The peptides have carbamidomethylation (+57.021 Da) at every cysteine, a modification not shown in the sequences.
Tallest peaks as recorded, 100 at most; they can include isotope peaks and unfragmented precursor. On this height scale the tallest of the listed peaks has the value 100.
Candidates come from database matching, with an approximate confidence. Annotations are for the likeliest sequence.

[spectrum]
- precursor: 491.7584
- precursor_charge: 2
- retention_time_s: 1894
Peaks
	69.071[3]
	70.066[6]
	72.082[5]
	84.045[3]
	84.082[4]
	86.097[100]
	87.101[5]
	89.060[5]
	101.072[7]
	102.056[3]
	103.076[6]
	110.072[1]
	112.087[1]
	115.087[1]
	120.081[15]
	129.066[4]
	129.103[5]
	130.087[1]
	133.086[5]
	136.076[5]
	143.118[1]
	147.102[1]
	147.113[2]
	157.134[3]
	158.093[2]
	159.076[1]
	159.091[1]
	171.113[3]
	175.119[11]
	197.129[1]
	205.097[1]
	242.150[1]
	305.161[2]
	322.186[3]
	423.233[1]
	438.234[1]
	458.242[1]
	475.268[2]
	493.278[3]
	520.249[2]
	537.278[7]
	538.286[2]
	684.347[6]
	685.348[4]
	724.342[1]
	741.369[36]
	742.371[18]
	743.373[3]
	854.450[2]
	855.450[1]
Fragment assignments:
* 175.119 = y1+
* 322.186 = y2+
* 423.233 = y3+
* 537.278 = y4+
* 684.347 = y5+
* 741.369 = y6+
* 854.450 = y7+
* 129.066 = b2+
* 242.150 = b3+
* 158.093 = y1-NH3+
* 305.161 = y2-NH3+
* 520.249 = y4-NH3+
* 724.342 = y6-NH3+
* 101.072 = a2+
* 143.118 = internal IG-CO
* 171.113 = internal IG
* 205.097 = internal GF
* 86.097 = L/I immonium
* 112.087 = R-NH3 immonium
* 120.081 = F immonium
* 87.101 = L/I immonium iso1
* 538.286 = y4+ iso1
* 685.348 = y5+ iso1
* 742.371 = y6+ iso1
* 743.373 = y6+ iso2
* 855.450 = y7+ iso1
Ranked matches: {"GAIGFNTFR": 0.99}
Modifications: none
Elemental formula: C45H67N13O12
Backbone bonds with an ion: 7 of 8

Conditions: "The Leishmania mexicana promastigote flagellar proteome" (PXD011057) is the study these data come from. The biological source of the sample is Leishmania mexicana MHOM/GT/2001/U1103. Conditions of this sample: run type: fraction series; time: promastigote stage; material: deflagellated cell bodies; extract: detergent-soluble (1% octylglucoside supernatant); fraction: gel slice 3. Proteolysis was carried out with trypsin. For these measurements the instrument was Q Exactive.